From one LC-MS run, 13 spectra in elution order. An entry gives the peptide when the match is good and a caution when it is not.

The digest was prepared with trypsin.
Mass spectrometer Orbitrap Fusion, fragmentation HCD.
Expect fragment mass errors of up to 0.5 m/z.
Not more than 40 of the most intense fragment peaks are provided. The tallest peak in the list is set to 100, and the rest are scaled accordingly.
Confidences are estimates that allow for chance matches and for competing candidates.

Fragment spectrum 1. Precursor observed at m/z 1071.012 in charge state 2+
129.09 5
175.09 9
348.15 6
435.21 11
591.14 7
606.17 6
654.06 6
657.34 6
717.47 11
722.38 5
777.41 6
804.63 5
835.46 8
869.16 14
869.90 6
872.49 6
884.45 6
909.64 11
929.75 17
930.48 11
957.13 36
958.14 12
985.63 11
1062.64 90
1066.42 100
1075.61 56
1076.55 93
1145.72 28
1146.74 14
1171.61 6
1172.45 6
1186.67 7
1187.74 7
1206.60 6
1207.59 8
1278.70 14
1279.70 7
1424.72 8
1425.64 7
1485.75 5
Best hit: STTN[Deamidated]HDHHIYVLMGVSGSGK
Reliability: moderate
Not ruled out: STTNHDHHIYVLMGVSGSGK via the M+1 peak [very weak]
Observed mass: 2140.009 Da
Fragment assignments, taking the likeliest candidate:
129.09 5 y1-H2O
175.09 9 unassigned
348.15 6 y4
435.21 11 y5
591.14 7 y7
606.17 6 y12²⁺
654.06 6 b11²⁺
657.34 6 b6
717.47 11 unassigned
722.38 5 y8
777.41 6 b7-NH3
804.63 5 b14²⁺
835.46 8 y9
869.16 14 y16²⁺
869.90 6 unassigned
872.49 6 unassigned
884.45 6 unassigned
909.64 11 unassigned
929.75 17 unassigned
930.48 11 unassigned
957.13 36 unassigned
958.14 12 unassigned
985.63 11 unassigned
1062.64 90 unassigned
1066.42 100 unassigned
1075.61 56 unassigned
1076.55 93 unassigned
1145.72 28 unassigned
1146.74 14 unassigned
1171.61 6 unassigned
1172.45 6 unassigned
1186.67 7 unassigned
1187.74 7 unassigned
1206.60 6 unassigned
1207.59 8 b10
1278.70 14 a11
1279.70 7 unassigned
1424.72 8 unassigned
1425.64 7 unassigned
1485.75 5 unassigned

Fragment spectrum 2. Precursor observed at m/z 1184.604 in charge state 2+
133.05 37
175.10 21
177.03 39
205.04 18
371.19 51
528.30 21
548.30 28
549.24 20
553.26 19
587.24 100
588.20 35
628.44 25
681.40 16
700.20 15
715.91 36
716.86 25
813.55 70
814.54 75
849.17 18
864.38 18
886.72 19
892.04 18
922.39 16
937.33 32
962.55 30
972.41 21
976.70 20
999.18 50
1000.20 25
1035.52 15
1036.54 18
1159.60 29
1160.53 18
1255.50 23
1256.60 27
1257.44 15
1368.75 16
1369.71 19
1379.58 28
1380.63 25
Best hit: SQTVHFQGNPVTVANSIPQAGSK via the M+1 peak
Reliability: very weak
Observed mass: 2367.193 Da (M+1 peak)
Fragment assignments:
133.05 37 unassigned
175.10 21 unassigned
177.03 39 unassigned
205.04 18 unassigned
371.19 51 unassigned
528.30 21 unassigned
548.30 28 unassigned
549.24 20 unassigned
553.26 19 b5
587.24 100 y6
588.20 35 y6 M+1
628.44 25 unassigned
681.40 16 unassigned
700.20 15 b6 or y7
715.91 36 unassigned
716.86 25 unassigned
813.55 70 unassigned
814.54 75 unassigned
849.17 18 unassigned
864.38 18 unassigned
886.72 19 unassigned
892.04 18 unassigned
922.39 16 unassigned
937.33 32 unassigned
962.55 30 unassigned
972.41 21 y10
976.70 20 y19²⁺
999.18 50 b9
1000.20 25 b9 M+1
1035.52 15 unassigned
1036.54 18 unassigned
1159.60 29 unassigned
1160.53 18 unassigned
1255.50 23 unassigned
1256.60 27 unassigned
1257.44 15 unassigned
1368.75 16 y14
1369.71 19 unassigned
1379.58 28 unassigned
1380.63 25 unassigned

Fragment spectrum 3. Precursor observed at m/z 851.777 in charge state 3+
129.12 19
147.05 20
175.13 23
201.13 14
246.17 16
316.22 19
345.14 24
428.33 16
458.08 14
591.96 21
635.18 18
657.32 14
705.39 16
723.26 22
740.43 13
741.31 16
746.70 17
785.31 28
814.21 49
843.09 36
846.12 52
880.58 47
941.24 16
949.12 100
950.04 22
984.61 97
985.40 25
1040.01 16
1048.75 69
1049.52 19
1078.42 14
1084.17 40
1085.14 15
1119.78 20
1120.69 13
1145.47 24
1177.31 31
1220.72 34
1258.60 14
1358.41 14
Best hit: ISDAAQAHFAK[Acetyl]LLANQEEGTQIR
Reliability: weak
Observed mass: 2552.309 Da
Fragment assignments:
129.12 19 unassigned
147.05 20 unassigned
175.13 23 y1
201.13 14 b2
246.17 16 unassigned
316.22 19 b3
345.14 24 unassigned
428.33 16 unassigned
458.08 14 b5
591.96 21 b11²⁺
635.18 18 unassigned
657.32 14 b7
705.39 16 unassigned
723.26 22 y19³⁺
740.43 13 b14²⁺
741.31 16 unassigned
746.70 17 unassigned
785.31 28 y21³⁺
814.21 49 y22³⁺
843.09 36 unassigned
846.12 52 p-H2O³⁺
880.58 47 y15²⁺
941.24 16 unassigned
949.12 100 y16²⁺
950.04 22 unassigned
984.61 97 y17²⁺
985.40 25 unassigned
1040.01 16 y18-NH3²⁺ or y18-H2O²⁺
1048.75 69 y18²⁺
1049.52 19 unassigned
1078.42 14 unassigned
1084.17 40 y19²⁺
1085.14 15 unassigned
1119.78 20 y20²⁺
1120.69 13 unassigned
1145.47 24 y10
1177.31 31 y21²⁺
1220.72 34 y22²⁺
1258.60 14 y11
1358.41 14 unassigned

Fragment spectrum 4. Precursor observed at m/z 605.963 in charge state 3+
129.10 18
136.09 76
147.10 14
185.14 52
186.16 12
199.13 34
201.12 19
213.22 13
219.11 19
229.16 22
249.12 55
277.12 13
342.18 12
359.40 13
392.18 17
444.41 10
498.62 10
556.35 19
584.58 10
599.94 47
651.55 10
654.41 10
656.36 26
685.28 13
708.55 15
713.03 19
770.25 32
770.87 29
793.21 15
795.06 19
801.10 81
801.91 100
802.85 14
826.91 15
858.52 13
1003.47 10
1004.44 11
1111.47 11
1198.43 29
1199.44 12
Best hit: YLDLISN[Deamidated]DESRNTFK
Reliability: strong
Not ruled out: YLDLISNDESRN[Deamidated]TFK [very weak]
Modified residues: deamidation on N7
Calculated monoisotopic mass: 1814.8687 Da
Cleavages seen: 8 of 14
Observed mass: 1814.867 Da
Fragment assignments, taking the likeliest candidate:
129.10 18 y1-H2O
136.09 76 immonium Y
147.10 14 y1
185.14 52 unassigned
186.16 12 unassigned
199.13 34 unassigned
201.12 19 unassigned
213.22 13 unassigned
219.11 19 unassigned
229.16 22 unassigned
249.12 55 a2
277.12 13 b2
342.18 12 unassigned
359.40 13 unassigned
392.18 17 b3
444.41 10 unassigned
498.62 10 y8²⁺
556.35 19 y9²⁺
584.58 10 unassigned
599.94 47 y10²⁺
651.55 10 unassigned
654.41 10 b11²⁺
656.36 26 y11²⁺
685.28 13 unassigned
708.55 15 unassigned
713.03 19 y12²⁺
770.25 32 y13²⁺
770.87 29 unassigned
793.21 15 unassigned
795.06 19 unassigned
801.10 81 unassigned
801.91 100 unassigned
802.85 14 unassigned
826.91 15 unassigned
858.52 13 unassigned
1003.47 10 unassigned
1004.44 11 unassigned
1111.47 11 y9
1198.43 29 y10
1199.44 12 y10 M+1

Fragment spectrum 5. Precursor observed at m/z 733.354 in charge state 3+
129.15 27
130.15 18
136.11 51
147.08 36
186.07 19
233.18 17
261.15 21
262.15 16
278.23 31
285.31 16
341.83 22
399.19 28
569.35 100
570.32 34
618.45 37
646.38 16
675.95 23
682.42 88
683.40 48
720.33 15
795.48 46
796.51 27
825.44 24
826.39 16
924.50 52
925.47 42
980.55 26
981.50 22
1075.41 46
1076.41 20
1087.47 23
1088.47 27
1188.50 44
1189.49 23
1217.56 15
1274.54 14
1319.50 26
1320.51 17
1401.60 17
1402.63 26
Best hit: LNDGGLLLSYNGSSYTTYMK via the M+1 peak
Reliability: strong
Modified residues: none
Calculated monoisotopic mass: 2196.0409 Da
Cleavages seen: 4 of 19
Observed mass: 2197.040 Da (M+1 peak)
Fragment assignments:
129.15 27 y1-H2O
130.15 18 unassigned
136.11 51 immonium Y
147.08 36 y1
186.07 19 unassigned
233.18 17 unassigned
261.15 21 y2-NH3
262.15 16 unassigned
278.23 31 y2
285.31 16 unassigned
341.83 22 unassigned
399.19 28 unassigned
569.35 100 unassigned
570.32 34 unassigned
618.45 37 unassigned
646.38 16 unassigned
675.95 23 unassigned
682.42 88 unassigned
683.40 48 unassigned
720.33 15 unassigned
795.48 46 unassigned
796.51 27 unassigned
825.44 24 unassigned
826.39 16 unassigned
924.50 52 unassigned
925.47 42 unassigned
980.55 26 y8
981.50 22 unassigned
1075.41 46 unassigned
1076.41 20 unassigned
1087.47 23 unassigned
1088.47 27 unassigned
1188.50 44 unassigned
1189.49 23 unassigned
1217.56 15 b12
1274.54 14 unassigned
1319.50 26 unassigned
1320.51 17 unassigned
1401.60 17 y12
1402.63 26 unassigned

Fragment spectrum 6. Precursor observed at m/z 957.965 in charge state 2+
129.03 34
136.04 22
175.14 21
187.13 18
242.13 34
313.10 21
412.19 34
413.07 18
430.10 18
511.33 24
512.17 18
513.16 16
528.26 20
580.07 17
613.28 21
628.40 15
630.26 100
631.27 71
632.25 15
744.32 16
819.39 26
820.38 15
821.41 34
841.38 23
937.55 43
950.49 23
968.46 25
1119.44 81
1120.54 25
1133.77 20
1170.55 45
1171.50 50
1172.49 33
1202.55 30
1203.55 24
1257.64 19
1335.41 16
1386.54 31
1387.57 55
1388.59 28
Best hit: DVNTVSEPDSQIPPGFRG
Reliability: strong
Modified residues: none
Calculated monoisotopic mass: 1913.9119 Da
Cleavages seen: 4 of 17
Observed mass: 1913.915 Da
Fragment assignments:
129.03 34 unassigned
136.04 22 unassigned
175.14 21 unassigned
187.13 18 a2
242.13 34 unassigned
313.10 21 unassigned
412.19 34 b4-H2O
413.07 18 unassigned
430.10 18 b4
511.33 24 b5-H2O
512.17 18 unassigned
513.16 16 unassigned
528.26 20 y10-H2O²⁺
580.07 17 unassigned
613.28 21 y6-NH3
628.40 15 unassigned
630.26 100 y6
631.27 71 unassigned
632.25 15 unassigned
744.32 16 unassigned
819.39 26 unassigned
820.38 15 unassigned
821.41 34 unassigned
841.38 23 unassigned
937.55 43 unassigned
950.49 23 unassigned
968.46 25 unassigned
1119.44 81 unassigned
1120.54 25 unassigned
1133.77 20 unassigned
1170.55 45 y11
1171.50 50 unassigned
1172.49 33 unassigned
1202.55 30 unassigned
1203.55 24 unassigned
1257.64 19 a12
1335.41 16 unassigned
1386.54 31 y13
1387.57 55 unassigned
1388.59 28 unassigned

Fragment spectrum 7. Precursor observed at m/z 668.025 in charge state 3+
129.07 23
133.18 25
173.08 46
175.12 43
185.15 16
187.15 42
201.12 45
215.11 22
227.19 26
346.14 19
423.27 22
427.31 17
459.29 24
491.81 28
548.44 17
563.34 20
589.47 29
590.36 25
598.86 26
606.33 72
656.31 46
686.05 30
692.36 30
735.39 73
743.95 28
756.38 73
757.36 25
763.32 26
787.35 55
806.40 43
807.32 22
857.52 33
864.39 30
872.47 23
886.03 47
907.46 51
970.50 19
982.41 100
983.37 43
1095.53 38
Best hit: VEERELPELTAEFIK[Carbamyl]R
Reliability: strong
Modified residues: carbamylation on K15
Calculated monoisotopic mass: 2001.0531 Da
Cleavages seen: 10 of 15
Observed mass: 2001.053 Da
Fragment assignments:
129.07 23 unassigned
133.18 25 unassigned
173.08 46 unassigned
175.12 43 y1
185.15 16 unassigned
187.15 42 unassigned
201.12 45 a2
215.11 22 unassigned
227.19 26 unassigned
346.14 19 y2
423.27 22 unassigned
427.31 17 b7²⁺
459.29 24 y3
491.81 28 b8²⁺
548.44 17 b9²⁺
563.34 20 unassigned
589.47 29 unassigned
590.36 25 unassigned
598.86 26 b10²⁺
606.33 72 y4
656.31 46 unassigned
686.05 30 unassigned
692.36 30 unassigned
735.39 73 y5
743.95 28 unassigned
756.38 73 b6
757.36 25 b6 M+1
763.32 26 b13-H2O²⁺
787.35 55 unassigned
806.40 43 y6
807.32 22 y6 M+1
857.52 33 unassigned
864.39 30 unassigned
872.47 23 unassigned
886.03 47 unassigned
907.46 51 y7
970.50 19 unassigned
982.41 100 b8
983.37 43 b8 M+1
1095.53 38 b9

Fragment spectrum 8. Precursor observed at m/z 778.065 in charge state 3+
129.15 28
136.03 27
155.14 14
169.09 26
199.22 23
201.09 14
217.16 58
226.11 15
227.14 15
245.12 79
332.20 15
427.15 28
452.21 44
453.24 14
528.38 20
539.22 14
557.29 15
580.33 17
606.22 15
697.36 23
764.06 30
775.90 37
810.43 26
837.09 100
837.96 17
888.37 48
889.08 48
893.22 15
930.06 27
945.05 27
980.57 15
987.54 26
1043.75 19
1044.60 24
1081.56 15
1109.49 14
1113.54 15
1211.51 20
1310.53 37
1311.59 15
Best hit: Q[Deamidated]ANELPGAPSQEEAVIAFGKFK
Reliability: moderate
Not ruled out: QAN[Deamidated]ELPGAPSQEEAVIAFGKFK [very weak]
Observed mass: 2331.173 Da
Fragment assignments, taking the likeliest candidate:
129.15 28 y1-H2O
136.03 27 unassigned
155.14 14 unassigned
169.09 26 unassigned
199.22 23 unassigned
201.09 14 b2
217.16 58 unassigned
226.11 15 unassigned
227.14 15 unassigned
245.12 79 unassigned
332.20 15 unassigned
427.15 28 b4-NH3
452.21 44 unassigned
453.24 14 unassigned
528.38 20 unassigned
539.22 14 b5-H2O or b11-H2O²⁺
557.29 15 b5
580.33 17 unassigned
606.22 15 unassigned
697.36 23 y6
764.06 30 unassigned
775.90 37 y14²⁺
810.43 26 y7
837.09 100 unassigned
837.96 17 unassigned
888.37 48 y17²⁺
889.08 48 unassigned
893.22 15 unassigned
930.06 27 unassigned
945.05 27 y18²⁺
980.57 15 y9
987.54 26 unassigned
1043.75 19 unassigned
1044.60 24 unassigned
1081.56 15 unassigned
1109.49 14 y10
1113.54 15 unassigned
1211.51 20 unassigned
1310.53 37 unassigned
1311.59 15 unassigned

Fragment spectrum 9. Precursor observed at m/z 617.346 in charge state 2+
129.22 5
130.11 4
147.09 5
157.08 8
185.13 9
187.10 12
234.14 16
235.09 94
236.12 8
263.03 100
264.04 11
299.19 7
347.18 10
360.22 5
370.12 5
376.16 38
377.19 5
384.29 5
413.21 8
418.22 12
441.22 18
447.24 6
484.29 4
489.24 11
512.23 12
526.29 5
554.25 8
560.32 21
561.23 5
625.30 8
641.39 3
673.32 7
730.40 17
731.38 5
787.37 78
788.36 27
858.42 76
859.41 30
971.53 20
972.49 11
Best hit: NFIDAIIK[Carbamyl]EK
Reliability: strong
Modified residues: carbamylation on K8
Calculated monoisotopic mass: 1232.6765 Da
Cleavages seen: 5 of 9
Observed mass: 1232.677 Da
Fragment assignments:
129.22 5 unassigned
130.11 4 unassigned
147.09 5 y1
157.08 8 unassigned
185.13 9 unassigned
187.10 12 unassigned
234.14 16 a2
235.09 94 unassigned
236.12 8 unassigned
263.03 100 unassigned
264.04 11 unassigned
299.19 7 unassigned
347.18 10 a3
360.22 5 unassigned
370.12 5 unassigned
376.16 38 unassigned
377.19 5 unassigned
384.29 5 unassigned
413.21 8 unassigned
418.22 12 unassigned
441.22 18 unassigned
447.24 6 y3
484.29 4 unassigned
489.24 11 unassigned
512.23 12 unassigned
526.29 5 unassigned
554.25 8 unassigned
560.32 21 y4
561.23 5 unassigned
625.30 8 unassigned
641.39 3 unassigned
673.32 7 y5
730.40 17 unassigned
731.38 5 unassigned
787.37 78 b7
788.36 27 b7 M+1
858.42 76 unassigned
859.41 30 y7
971.53 20 unassigned
972.49 11 unassigned

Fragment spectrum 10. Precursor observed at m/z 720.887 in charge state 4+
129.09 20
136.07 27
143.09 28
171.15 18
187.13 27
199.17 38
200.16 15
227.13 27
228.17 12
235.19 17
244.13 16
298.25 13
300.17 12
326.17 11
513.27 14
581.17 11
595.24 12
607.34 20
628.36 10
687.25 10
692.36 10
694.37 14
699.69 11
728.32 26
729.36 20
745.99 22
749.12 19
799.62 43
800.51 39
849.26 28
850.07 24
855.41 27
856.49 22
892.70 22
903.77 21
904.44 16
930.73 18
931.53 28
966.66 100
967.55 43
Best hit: AVEIAEAVKATGASVVLFDHALSPAQER via the M+1 peak
Reliability: moderate
Observed mass: 2879.519 Da (M+1 peak)
Fragment assignments:
129.09 20 unassigned
136.07 27 unassigned
143.09 28 a2
171.15 18 b2
187.13 27 unassigned
199.17 38 unassigned
200.16 15 unassigned
227.13 27 unassigned
228.17 12 unassigned
235.19 17 unassigned
244.13 16 unassigned
298.25 13 unassigned
300.17 12 b3
326.17 11 unassigned
513.27 14 unassigned
581.17 11 unassigned
595.24 12 b6-H2O
607.34 20 unassigned
628.36 10 unassigned
687.25 10 y6
692.36 10 y12²⁺
694.37 14 unassigned
699.69 11 b15²⁺ or y20³⁺
728.32 26 unassigned
729.36 20 unassigned
745.99 22 unassigned
749.12 19 b16²⁺
799.62 43 y23³⁺
800.51 39 unassigned
849.26 28 unassigned
850.07 24 unassigned
855.41 27 unassigned
856.49 22 unassigned
892.70 22 unassigned
903.77 21 unassigned
904.44 16 unassigned
930.73 18 unassigned
931.53 28 unassigned
966.66 100 unassigned
967.55 43 unassigned

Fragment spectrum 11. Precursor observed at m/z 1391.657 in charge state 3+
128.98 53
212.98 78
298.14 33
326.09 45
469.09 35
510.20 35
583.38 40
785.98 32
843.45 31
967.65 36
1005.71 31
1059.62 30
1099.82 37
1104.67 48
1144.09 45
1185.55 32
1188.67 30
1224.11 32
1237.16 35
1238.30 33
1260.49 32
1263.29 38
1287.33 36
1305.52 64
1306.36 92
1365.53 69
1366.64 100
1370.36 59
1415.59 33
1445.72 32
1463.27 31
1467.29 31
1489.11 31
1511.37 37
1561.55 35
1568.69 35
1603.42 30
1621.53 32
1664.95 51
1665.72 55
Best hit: GVTPDIIM[Oxidation]PTGNEETETGEKFEDNALPWDSIDAATYVK via the M+3 peak
Reliability: weak
Not ruled out: GVTPDIIM[Oxidation]PTGNEETETGEKFEDN[Deamidated]ALPWDSIDAATYVK via the M+2 peak [very weak]
Observed mass: 4171.949 Da (M+3 peak)
Fragment assignments, taking the likeliest candidate:
128.98 53 a2 or y1-H2O
212.98 78 unassigned
298.14 33 unassigned
326.09 45 unassigned
469.09 35 unassigned
510.20 35 y4
583.38 40 b6
785.98 32 unassigned
843.45 31 b8
967.65 36 y9
1005.71 31 unassigned
1059.62 30 unassigned
1099.82 37 unassigned
1104.67 48 unassigned
1144.09 45 unassigned
1185.55 32 y21²⁺
1188.67 30 unassigned
1224.11 32 unassigned
1237.16 35 unassigned
1238.30 33 unassigned
1260.49 32 unassigned
1263.29 38 unassigned
1287.33 36 unassigned
1305.52 64 unassigned
1306.36 92 unassigned
1365.53 69 y12
1366.64 100 unassigned
1370.36 59 unassigned
1415.59 33 y25²⁺
1445.72 32 unassigned
1463.27 31 unassigned
1467.29 31 unassigned
1489.11 31 unassigned
1511.37 37 unassigned
1561.55 35 unassigned
1568.69 35 unassigned
1603.42 30 unassigned
1621.53 32 unassigned
1664.95 51 unassigned
1665.72 55 unassigned

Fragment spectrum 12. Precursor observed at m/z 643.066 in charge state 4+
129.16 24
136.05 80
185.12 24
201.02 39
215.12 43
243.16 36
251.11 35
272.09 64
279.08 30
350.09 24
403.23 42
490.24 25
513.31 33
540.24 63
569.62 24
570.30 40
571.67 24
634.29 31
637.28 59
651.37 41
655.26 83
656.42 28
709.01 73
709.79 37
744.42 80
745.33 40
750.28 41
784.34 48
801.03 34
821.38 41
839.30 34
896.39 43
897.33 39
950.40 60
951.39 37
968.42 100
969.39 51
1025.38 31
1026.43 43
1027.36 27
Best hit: EIQHFIAELADYLELEN[Deamidated]HMPR
Reliability: weak
Not ruled out: EIQHFIAELADYLELENHMPR via the M+1 peak [weak]
Observed mass: 2568.235 Da
Fragment assignments, taking the likeliest candidate:
129.16 24 unassigned
136.05 80 immonium Y
185.12 24 unassigned
201.02 39 unassigned
215.12 43 a2
243.16 36 b2
251.11 35 unassigned
272.09 64 y2
279.08 30 unassigned
350.09 24 unassigned
403.23 42 y3
490.24 25 b4-H2O
513.31 33 unassigned
540.24 63 y4
569.62 24 unassigned
570.30 40 y9²⁺
571.67 24 y14-H2O³⁺
634.29 31 b11²⁺
637.28 59 y5-H2O or b5-H2O
651.37 41 unassigned
655.26 83 y5 or b5
656.42 28 unassigned
709.01 73 unassigned
709.79 37 unassigned
744.42 80 unassigned
745.33 40 unassigned
750.28 41 unassigned
784.34 48 y6
801.03 34 unassigned
821.38 41 b7-H2O
839.30 34 b7
896.39 43 unassigned
897.33 39 unassigned
950.40 60 b8-H2O
951.39 37 b8-H2O M+1
968.42 100 b8
969.39 51 b8 M+1
1025.38 31 unassigned
1026.43 43 y8
1027.36 27 y8 M+1

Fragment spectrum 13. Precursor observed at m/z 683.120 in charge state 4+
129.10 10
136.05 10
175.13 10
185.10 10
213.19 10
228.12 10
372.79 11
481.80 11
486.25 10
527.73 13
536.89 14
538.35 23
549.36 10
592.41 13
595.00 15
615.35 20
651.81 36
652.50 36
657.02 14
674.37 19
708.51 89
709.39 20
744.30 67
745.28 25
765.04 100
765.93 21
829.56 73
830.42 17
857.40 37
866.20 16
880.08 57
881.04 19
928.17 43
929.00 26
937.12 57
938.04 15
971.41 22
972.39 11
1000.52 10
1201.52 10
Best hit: EK[Acetyl]SVEELNTELLNLLREQFNLR
Reliability: very weak
Not ruled out: [Acetyl]-EKSVEELNTELLNLLREQFNLR [very weak]
Observed mass: 2728.451 Da
Fragment assignments, taking the likeliest candidate:
129.10 10 unassigned
136.05 10 unassigned
175.13 10 y1
185.10 10 unassigned
213.19 10 unassigned
228.12 10 unassigned
372.79 11 b6²⁺
481.80 11 y7²⁺
486.25 10 b4
527.73 13 unassigned
536.89 14 b9²⁺
538.35 23 y8²⁺
549.36 10 y4
592.41 13 unassigned
595.00 15 y9²⁺
615.35 20 b5
651.81 36 y10²⁺
652.50 36 unassigned
657.02 14 unassigned
674.37 19 unassigned
708.51 89 y11²⁺
709.39 20 unassigned
744.30 67 b6
745.28 25 b6 M+1
765.04 100 y12²⁺
765.93 21 unassigned
829.56 73 y13²⁺
830.42 17 unassigned
857.40 37 b7
866.20 16 unassigned
880.08 57 y14²⁺
881.04 19 unassigned
928.17 43 y15-H2O²⁺
929.00 26 unassigned
937.12 57 y15²⁺
938.04 15 unassigned
971.41 22 b8
972.39 11 b8 M+1
1000.52 10 unassigned
1201.52 10 b10